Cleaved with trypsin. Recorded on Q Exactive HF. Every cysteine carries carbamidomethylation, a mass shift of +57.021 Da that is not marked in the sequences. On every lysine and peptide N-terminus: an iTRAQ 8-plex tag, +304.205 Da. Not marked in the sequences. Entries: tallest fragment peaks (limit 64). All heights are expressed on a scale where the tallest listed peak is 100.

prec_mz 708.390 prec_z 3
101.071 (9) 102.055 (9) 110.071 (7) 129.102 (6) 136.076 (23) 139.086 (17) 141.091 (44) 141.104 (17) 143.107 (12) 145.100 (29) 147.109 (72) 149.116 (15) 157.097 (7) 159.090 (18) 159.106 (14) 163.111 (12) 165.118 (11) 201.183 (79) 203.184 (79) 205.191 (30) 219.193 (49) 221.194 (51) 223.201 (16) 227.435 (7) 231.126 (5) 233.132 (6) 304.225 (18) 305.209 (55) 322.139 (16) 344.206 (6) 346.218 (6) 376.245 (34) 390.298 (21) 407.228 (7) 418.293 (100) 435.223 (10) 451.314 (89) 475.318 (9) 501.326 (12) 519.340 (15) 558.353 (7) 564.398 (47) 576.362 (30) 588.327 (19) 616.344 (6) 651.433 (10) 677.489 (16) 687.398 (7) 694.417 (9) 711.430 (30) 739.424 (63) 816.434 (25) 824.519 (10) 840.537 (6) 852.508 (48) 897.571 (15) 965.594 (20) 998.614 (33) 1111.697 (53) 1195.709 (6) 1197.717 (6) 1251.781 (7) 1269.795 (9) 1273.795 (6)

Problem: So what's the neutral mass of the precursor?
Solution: Neutral mass: 2122.148 Da; formula: (m/z − 1.00728) × 3.

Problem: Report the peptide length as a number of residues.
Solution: Number of residues: 14.

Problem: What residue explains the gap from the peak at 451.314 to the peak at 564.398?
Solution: Gap of 113.084 observed, consistent with residue mass 113.084 for leucine or isoleucine (L/I).

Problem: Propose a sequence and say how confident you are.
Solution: APDVEVQGADWSLK [high, 99%]

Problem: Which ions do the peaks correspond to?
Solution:
101.071 Q immonium
102.055 E immonium
159.090 W immonium
305.209 cleaved tag
376.245 b1
451.314 y1
564.398 y2
588.327 b3
651.433 y3
687.398 b4
816.434 b5

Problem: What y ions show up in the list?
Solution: y1, y2 and y3.

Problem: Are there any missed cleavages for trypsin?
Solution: Missed sites: 0.